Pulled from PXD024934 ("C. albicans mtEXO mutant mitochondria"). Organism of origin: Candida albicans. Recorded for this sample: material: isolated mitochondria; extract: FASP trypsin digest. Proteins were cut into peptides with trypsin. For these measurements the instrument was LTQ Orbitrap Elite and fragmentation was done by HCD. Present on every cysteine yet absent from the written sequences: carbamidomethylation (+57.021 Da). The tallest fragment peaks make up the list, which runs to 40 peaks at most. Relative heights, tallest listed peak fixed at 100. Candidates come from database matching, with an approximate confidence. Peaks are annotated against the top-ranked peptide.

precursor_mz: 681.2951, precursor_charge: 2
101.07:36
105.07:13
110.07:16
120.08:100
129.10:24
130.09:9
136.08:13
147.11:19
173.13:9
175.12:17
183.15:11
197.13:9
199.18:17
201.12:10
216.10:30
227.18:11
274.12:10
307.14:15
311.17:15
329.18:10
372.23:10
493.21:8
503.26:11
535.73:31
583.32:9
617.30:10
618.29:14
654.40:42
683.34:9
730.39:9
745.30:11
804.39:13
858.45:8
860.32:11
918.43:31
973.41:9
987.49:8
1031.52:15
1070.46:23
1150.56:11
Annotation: 147.11 y1, 307.14 y2, 493.21 y4, 745.30 y6, 860.32 y7, 973.41 y8, 1070.46 y9, 535.73 y9 2+, 129.10 y1-H2O, 130.09 y1-NH3, 274.12 b3-H2O, 110.07 Imm-H, 120.08 Imm-F
Call: GSFPLDHDGECK
Confidence: 0.99
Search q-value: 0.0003 | Order taken from the database: G1-F3, H7-D8, G9-E10
Further peaks fit a co-eluting peptide: ISQINSVDAEQR (2+), giving 175.12 y1, 201.12 b2, 329.18 b3, 618.29 y5, 804.39 y7, 918.43 y8, 1031.52 y9